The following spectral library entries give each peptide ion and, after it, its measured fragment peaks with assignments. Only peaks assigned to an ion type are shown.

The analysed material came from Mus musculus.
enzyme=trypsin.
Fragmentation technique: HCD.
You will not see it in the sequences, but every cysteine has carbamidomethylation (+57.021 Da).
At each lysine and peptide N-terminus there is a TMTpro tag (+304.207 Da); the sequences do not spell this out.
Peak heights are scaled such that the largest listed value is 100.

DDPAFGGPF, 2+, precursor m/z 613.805
120.081	23	imm. F
155.081	10	internal-GP
166.086	2	y_1
205.097	2	internal-FG
212.103	4	internal-GGP
262.118	2	internal-FGG
263.139	100	y_2
305.214	1	tag ion
320.160	13	y_3
377.182	4	y_4
420.241	8	b_1
517.257	4	b_2-18
524.250	3	y_5
535.268	54	b_2
632.321	6	b_3
675.363	11	a_4
685.347	4	b_4-18
703.358	41	b_4
822.431	11	a_5
850.426	19	b_5
907.447	20	b_6
936.474	4	a_7
946.458	1	b_7-18
964.469	45	b_7
Conf.: firm, 99%

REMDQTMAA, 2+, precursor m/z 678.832
161.092	17	y_2
175.090	6	internal-MA-28
203.085	9	internal-MA
418.716	92	b_4^2
482.746	22	b_5^2
524.264	17	b_6-18^2
524.756	9	b_6-17^2
533.270	64	b_6^2
573.331	7	b_2-17
589.784	12	b_7-18^2
598.790	100	b_7^2
634.308	82	b_8^2
669.826	18	precursor-18^2
704.372	7	b_3-17
819.398	8	b_4-17
836.425	32	b_4
947.456	8	b_5-17
964.483	12	b_5
1037.535	10	a_6
1048.504	9	b_6-17
1065.532	21	b_6
Conf.: firm, 99%

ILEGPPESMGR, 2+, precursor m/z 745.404
158.092	6	y_1-17
175.119	18	y_1
215.114	7	y_2-17
232.140	9	y_2
305.214	18	tag ion
324.155	5	internal-PPE
390.303	22	a_1
418.299	56	b_1
450.213	31	y_4
531.383	22	b_2
660.425	44	b_3
717.447	36	b_4
736.398	12	precursor-18^2
756.333	10	y_7-17
773.361	25	y_7
813.356	9	y_8-17
830.382	100	y_8
959.425	31	y_9
1040.593	14	b_7
1072.508	74	y_10
1127.626	7	b_8
Conf.: firm, 99%

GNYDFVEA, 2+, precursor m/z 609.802
120.081	60	imm. F
136.076	10	imm. Y
201.087	41	y_2-18
201.123	4	internal-VE-28
219.097	4	y_2
219.149	3	internal-FV-28
229.118	8	internal-VE
247.144	2	internal-FV
279.097	2	internal-YD
305.213	1	tag ion
318.166	2	y_3
362.236	2	b_1
476.279	14	b_2
639.341	10	b_3
737.342	1	b_4-17
754.368	100	b_4
873.441	11	a_5
884.409	1	b_5-17
901.436	76	b_5
972.510	5	a_6
1000.505	15	b_6
Conf.: firm, 99%